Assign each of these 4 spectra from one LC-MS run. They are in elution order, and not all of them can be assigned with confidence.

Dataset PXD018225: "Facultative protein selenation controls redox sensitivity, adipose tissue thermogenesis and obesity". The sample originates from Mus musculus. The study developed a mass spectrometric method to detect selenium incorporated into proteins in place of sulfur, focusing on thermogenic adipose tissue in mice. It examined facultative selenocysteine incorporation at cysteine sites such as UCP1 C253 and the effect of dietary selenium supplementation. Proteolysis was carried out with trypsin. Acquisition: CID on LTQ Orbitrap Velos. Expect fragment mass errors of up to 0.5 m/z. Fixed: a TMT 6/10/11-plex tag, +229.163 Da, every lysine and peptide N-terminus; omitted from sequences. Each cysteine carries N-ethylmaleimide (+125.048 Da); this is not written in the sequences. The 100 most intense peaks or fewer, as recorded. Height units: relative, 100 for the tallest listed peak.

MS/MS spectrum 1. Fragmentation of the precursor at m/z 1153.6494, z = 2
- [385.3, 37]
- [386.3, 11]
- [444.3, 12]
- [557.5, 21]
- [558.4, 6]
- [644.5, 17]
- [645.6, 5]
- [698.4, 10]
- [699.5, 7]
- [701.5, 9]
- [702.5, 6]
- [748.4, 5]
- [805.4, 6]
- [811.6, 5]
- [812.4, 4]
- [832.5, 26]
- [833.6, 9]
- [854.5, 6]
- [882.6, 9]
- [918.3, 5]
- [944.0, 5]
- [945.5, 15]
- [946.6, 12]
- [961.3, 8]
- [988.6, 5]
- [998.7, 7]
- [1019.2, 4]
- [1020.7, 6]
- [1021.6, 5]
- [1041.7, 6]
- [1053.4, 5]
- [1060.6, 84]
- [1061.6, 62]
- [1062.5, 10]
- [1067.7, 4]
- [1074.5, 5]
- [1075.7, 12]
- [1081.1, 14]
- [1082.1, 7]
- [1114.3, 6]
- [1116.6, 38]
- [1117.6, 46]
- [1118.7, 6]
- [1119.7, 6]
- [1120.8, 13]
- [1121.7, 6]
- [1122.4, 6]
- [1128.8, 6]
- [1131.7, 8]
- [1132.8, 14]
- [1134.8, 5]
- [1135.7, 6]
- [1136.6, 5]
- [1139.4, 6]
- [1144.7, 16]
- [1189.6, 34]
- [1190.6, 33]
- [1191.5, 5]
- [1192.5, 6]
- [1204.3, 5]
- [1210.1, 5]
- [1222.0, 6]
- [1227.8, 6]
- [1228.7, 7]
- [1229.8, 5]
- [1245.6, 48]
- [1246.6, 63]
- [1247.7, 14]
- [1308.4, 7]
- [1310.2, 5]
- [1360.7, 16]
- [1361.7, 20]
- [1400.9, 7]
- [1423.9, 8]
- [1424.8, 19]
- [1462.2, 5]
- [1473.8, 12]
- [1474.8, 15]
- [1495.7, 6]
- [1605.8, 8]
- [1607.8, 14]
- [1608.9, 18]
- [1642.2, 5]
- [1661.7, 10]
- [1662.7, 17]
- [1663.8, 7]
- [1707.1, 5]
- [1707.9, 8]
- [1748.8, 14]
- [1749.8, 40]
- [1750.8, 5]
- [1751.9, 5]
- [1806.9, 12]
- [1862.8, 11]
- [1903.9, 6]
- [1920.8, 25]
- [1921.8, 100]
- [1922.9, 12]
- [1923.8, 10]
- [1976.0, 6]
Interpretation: TLISGMIDEPHAIVVDPLR with an M+1 precursor
Certainty: 0.99
Matched intensity: 40%
Backbone bonds with an ion: 12 of 18
Residues the ladder does not order: T1-L2, P10-H11, V14-D16, P17-R19
What each peak is: 385.3 (y3); 386.3 (y3 13C); 444.3 (b2); 557.5 (b3); 558.4 (b3 13C); 644.5 (b4); 645.6 (b4 13C); 698.4 (y6); 701.5 (b5); 811.6 (y7); 832.5 (b6); 833.6 (b6 13C); 882.6 (y8); 945.5 (b7); 1060.6 (b8); 1061.6 (b8 13C); 1116.6 (y10); 1189.6 (b9); 1227.8 (y11-H2O); 1228.7 (y11-NH3); 1229.8 (y11-NH3 13C); 1245.6 (y11); 1360.7 (y12); 1423.9 (b11); 1473.8 (y13); 1607.8 (b13); 1661.7 (y15); 1748.8 (y16)

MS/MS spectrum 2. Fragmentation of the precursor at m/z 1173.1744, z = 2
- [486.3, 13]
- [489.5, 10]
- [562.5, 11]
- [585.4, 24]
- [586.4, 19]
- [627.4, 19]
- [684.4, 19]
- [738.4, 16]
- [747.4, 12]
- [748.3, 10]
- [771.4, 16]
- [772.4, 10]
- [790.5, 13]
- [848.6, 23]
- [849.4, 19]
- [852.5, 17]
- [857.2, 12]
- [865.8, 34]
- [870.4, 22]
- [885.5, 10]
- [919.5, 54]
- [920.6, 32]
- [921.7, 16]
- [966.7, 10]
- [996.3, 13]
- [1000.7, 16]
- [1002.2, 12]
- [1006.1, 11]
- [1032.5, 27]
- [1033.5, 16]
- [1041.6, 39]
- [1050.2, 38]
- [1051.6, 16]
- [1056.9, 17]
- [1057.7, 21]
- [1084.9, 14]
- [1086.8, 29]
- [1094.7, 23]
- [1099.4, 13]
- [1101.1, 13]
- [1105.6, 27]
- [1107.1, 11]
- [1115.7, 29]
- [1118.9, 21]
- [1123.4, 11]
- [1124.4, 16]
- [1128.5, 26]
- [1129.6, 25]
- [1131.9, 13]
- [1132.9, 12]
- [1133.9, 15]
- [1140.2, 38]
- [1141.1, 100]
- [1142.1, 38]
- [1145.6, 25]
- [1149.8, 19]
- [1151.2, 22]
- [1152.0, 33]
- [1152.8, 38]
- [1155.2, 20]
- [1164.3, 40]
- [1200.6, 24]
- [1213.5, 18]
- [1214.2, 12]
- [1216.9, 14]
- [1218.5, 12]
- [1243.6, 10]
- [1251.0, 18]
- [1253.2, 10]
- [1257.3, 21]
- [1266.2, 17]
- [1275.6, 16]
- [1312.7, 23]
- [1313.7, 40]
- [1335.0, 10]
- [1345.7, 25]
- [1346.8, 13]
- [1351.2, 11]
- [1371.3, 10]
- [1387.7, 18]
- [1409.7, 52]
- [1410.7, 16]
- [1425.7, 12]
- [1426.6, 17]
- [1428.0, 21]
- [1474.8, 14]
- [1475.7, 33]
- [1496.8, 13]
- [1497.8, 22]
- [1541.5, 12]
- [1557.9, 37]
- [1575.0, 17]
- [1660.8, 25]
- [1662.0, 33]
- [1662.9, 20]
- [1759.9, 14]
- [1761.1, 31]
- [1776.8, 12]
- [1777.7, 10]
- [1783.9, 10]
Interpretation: QQVVSVEEALLATGQWK with an M+1 precursor
Certainty: 0.99
Matched intensity: 22%
Backbone bonds with an ion: 12 of 16
Residues the ladder does not order: Q1-Q2, G14-K17
What each peak is: 486.3 (b2); 585.4 (b3); 684.4 (b4); 747.4 (y4); 771.4 (b5); 772.4 (b5 13C); 852.5 (b6-H2O); 870.4 (b6); 919.5 (y6); 920.6 (y6 13C); 1032.5 (y7); 1033.5 (y7 13C); 1128.5 (b8); 1145.6 (y8); 1312.7 (b10); 1345.7 (y10); 1346.8 (y10 13C); 1425.7 (b11); 1474.8 (y11); 1496.8 (b12); 1660.8 (y13); 1759.9 (y14)

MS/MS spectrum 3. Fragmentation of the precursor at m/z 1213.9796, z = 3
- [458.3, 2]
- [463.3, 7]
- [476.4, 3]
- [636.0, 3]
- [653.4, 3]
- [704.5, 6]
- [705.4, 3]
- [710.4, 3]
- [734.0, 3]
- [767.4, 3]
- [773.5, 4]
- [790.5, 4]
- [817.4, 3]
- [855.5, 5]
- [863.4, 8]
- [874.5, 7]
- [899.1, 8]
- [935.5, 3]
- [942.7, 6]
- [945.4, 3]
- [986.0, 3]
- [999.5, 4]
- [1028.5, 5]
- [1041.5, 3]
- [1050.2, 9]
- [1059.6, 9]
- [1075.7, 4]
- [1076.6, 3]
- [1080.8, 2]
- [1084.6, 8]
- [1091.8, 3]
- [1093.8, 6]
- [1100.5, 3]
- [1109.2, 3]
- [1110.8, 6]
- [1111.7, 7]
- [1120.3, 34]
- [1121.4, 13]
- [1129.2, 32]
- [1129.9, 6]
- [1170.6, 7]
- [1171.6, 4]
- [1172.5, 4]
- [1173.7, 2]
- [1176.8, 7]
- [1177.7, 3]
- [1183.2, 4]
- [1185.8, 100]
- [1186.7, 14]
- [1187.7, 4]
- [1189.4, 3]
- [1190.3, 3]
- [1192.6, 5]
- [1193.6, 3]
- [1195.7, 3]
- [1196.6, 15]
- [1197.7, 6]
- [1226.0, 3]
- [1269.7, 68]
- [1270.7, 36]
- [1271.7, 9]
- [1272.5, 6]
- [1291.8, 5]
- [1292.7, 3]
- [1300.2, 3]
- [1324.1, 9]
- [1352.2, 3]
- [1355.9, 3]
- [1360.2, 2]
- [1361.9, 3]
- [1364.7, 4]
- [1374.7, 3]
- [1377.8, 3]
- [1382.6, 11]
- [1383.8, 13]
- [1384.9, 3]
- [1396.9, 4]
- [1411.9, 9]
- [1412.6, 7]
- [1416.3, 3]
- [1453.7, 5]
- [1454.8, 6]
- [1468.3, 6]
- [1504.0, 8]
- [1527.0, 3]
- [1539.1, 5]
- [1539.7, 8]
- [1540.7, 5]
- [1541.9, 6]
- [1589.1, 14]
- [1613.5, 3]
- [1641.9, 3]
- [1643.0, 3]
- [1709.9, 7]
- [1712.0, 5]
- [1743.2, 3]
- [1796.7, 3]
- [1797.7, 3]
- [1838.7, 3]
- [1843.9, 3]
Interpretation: EVESVTPEHCIFASN[Deamidated]TSALPINQIAAVSK
Certainty: 0.45
Could also be: EVESVTPEHCIFASNTSALPINQIAAVSK with an M+1 precursor - 0.20
What each peak is for the first candidate: 458.3 (b2); 463.3 (y2); 704.5 (y5); 705.4 (y5 13C); 773.5 (b5); 817.4 (y6); 874.5 (b6); 899.1 (b13^2); 1050.2 (b16^2); 1059.6 (y8); 1100.5 (b8); 1120.3 (b18-H2O^2); 1129.2 (b18^2); 1185.8 (b19^2); 1269.7 (y10); 1382.6 (y11); 1383.8 (y23^2); 1411.9 (b23^2); 1453.7 (y12); 1454.8 (y12 13C); 1504.0 (b25^2); 1539.7 (b26^2); 1589.1 (b27^2); 1641.9 (y14); 1643.0 (y14 13C); 1843.9 (y16)

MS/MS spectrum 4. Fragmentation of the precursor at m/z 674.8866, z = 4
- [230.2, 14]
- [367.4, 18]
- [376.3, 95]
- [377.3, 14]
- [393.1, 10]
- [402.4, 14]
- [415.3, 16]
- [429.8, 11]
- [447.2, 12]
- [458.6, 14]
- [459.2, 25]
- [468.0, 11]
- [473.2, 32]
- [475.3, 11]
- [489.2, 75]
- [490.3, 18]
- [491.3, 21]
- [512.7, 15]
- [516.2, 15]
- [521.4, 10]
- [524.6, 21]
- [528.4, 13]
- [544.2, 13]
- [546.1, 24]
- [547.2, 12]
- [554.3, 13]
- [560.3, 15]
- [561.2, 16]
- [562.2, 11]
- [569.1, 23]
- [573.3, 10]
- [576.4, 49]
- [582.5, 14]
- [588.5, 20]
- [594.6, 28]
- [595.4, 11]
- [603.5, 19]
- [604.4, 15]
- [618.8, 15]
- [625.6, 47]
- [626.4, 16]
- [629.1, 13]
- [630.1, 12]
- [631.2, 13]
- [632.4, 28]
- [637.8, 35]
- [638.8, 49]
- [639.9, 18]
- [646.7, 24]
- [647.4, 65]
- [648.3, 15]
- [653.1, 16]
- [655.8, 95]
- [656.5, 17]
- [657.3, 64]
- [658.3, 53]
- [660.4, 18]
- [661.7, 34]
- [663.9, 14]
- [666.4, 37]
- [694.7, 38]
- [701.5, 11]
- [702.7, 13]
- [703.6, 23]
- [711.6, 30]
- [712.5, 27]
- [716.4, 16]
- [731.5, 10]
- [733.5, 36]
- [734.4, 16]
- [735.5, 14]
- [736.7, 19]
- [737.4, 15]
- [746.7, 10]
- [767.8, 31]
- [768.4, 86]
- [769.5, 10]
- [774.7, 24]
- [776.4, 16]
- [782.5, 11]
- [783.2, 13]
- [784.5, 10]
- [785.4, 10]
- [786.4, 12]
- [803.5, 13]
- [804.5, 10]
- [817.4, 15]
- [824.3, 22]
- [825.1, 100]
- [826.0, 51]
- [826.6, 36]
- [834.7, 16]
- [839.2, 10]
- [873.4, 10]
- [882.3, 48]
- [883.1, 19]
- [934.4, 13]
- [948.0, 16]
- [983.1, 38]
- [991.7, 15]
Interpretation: unknown